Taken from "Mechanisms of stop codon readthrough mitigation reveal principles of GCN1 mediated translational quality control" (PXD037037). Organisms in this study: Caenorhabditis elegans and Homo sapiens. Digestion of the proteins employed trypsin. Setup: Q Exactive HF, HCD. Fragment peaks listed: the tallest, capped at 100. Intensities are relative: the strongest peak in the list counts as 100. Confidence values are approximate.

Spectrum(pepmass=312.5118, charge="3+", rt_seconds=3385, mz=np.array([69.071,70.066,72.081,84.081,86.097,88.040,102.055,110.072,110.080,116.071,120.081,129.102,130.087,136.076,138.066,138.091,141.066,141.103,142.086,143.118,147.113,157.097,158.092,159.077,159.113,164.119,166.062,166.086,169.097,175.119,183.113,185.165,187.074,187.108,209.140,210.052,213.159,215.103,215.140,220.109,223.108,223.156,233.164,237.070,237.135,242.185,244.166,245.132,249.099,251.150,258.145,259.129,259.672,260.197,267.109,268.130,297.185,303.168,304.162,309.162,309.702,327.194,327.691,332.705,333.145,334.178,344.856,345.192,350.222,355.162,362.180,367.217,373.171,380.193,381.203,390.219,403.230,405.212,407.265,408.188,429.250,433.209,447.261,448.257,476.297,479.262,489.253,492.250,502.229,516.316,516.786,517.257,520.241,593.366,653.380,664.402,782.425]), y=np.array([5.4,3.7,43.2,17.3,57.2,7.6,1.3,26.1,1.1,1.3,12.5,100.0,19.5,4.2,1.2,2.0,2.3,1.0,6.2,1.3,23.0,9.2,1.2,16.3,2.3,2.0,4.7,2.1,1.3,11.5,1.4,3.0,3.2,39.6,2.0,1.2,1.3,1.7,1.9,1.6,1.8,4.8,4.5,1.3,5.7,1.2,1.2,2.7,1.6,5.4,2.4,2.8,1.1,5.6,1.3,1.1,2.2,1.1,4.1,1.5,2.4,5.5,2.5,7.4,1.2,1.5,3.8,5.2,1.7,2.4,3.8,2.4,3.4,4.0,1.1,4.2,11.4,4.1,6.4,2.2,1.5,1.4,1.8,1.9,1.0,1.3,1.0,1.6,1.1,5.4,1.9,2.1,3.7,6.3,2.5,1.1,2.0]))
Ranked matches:
  GVDAK[+58.0055]FIK: fair, 75%
Fragment annotation: 72.081 V immonium | 84.081 K-NH3 immonium | 86.097 L/I immonium | 88.040 D immonium | 120.081 F immonium | 129.102 a2 | 130.087 y1-NH3 | 147.113 y1 | 157.097 b2 | 187.108 int VD-CO | 215.103 int VD | 242.185 y2-H2O | 258.145 int AK[+58.0055] | 260.197 y2 | 297.185 y4(2+) | 332.705 y5(2+) | 334.178 int K[+58.0055]F | 373.171 int DAK[+58.0055] | 390.219 y6(2+) | 405.212 int AK[+58.0055]F | 407.265 y3 | 447.261 int K[+58.0055]FI | 520.241 int DAK[+58.0055]F | 593.366 y4 | 664.402 y5